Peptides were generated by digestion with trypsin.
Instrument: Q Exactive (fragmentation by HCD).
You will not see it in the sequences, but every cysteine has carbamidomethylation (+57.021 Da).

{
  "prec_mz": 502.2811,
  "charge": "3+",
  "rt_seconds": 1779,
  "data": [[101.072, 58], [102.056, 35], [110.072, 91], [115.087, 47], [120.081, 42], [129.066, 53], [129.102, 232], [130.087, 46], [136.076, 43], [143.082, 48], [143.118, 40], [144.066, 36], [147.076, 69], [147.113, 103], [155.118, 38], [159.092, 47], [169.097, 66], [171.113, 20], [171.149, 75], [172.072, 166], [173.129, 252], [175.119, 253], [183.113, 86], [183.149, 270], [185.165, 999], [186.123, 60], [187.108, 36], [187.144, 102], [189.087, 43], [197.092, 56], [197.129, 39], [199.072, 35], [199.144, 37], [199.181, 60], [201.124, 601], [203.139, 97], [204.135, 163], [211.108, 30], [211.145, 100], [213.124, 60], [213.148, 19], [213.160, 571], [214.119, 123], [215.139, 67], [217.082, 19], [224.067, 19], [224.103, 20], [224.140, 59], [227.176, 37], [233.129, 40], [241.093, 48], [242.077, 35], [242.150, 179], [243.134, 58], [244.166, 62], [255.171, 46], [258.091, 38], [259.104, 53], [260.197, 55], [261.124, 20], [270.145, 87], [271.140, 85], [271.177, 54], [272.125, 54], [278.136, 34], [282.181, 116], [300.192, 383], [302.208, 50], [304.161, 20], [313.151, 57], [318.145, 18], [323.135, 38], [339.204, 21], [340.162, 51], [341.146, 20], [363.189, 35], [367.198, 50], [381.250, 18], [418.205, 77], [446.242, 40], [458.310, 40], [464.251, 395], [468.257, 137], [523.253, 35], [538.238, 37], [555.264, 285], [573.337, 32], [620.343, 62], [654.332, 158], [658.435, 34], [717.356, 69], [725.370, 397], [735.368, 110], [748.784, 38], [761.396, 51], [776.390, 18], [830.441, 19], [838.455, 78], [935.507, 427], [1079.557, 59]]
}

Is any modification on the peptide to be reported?
No, none.

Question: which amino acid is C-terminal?
Arginine, written R.

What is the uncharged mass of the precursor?
1503.821 Da, found by subtracting 1.00728 from the m/z and multiplying the difference by 3.

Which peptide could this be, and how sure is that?
  LVVNGSPIAVHNER	0.99

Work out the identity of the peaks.
immonium E = 102.06; immonium H = 110.07; y1 = 175.12; a2 = 185.17; b2 = 213.16; internal NGS-H2O = 241.09; internal NGS = 259.10; internal VNG = 271.14; y4^2 = 278.14; internal PIA = 282.18; y2 = 304.16; y6^2 = 363.19; internal PIAV = 381.25; y3 = 418.21; y8^2 = 468.26; y4-NH3 = 538.24; y4 = 555.26; y5 = 654.33; y6 = 725.37; y7 = 838.46; y8 = 935.51; y10 = 1079.56